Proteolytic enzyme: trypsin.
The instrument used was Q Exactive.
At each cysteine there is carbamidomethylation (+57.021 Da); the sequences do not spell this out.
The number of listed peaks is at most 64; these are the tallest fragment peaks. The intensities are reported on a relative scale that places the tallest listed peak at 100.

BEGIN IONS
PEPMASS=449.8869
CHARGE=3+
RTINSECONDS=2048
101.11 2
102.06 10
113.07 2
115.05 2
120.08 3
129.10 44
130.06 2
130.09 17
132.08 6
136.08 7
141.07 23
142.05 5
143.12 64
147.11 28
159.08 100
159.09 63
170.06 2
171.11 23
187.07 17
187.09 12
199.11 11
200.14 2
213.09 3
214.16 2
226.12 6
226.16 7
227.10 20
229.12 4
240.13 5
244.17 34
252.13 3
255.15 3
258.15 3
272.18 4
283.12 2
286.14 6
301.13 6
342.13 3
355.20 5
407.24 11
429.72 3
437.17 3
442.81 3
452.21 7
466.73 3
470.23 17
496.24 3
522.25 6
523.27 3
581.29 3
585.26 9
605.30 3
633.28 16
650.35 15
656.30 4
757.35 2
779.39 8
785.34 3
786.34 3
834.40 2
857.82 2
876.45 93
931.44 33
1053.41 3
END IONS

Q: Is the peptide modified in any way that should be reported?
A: No modifications to list.

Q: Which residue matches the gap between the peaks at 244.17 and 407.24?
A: Subtraction gives 163.07, which matches the residue mass of tyrosine (Y) (163.06).

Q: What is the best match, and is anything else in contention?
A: DAGLDPEKDYPK (almost certain)

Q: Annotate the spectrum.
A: 147.11 -> y1+; 244.17 -> y2+; 407.24 -> y3+; 522.25 -> y4+; 650.35 -> y5+; 779.39 -> y6+; 876.45 -> y7+; 496.24 -> y8++; 581.29 -> y10++; 187.07 -> b2+; 129.10 -> y1-H2O+; 130.09 -> y1-NH3+; 226.16 -> y2-H2O+; 429.72 -> y7-H2O++; 159.08 -> a2+; 143.12 -> int(GL-CO); 171.11 -> int(GL); 199.11 -> int(PE-CO); 213.09 -> int(DP); 227.10 -> int(PE); 229.12 -> int(LD); 240.13 -> int(EK-H2O); 258.15 -> int(EK); 286.14 -> int(GLD); 342.13 -> int(DPE); 355.20 -> int(PEK); 470.23 -> int(DPEK); 633.28 -> int(PEKDY); 101.11 -> immonium K; 102.06 -> immonium E; 136.08 -> immonium Y

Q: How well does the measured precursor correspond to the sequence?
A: The calculated m/z equals 449.8857; accordingly, the error equals +2.6 ppm.

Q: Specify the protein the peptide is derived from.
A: ABC transporter substrate-binding protein (FUT82_02930, A0AAE6IRP3, Treponema phagedenis), residues 161 to 172 (other genes whose proteins hold it: 2).

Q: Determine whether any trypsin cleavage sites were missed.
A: Yes, 1; the enzyme did not cut after K8.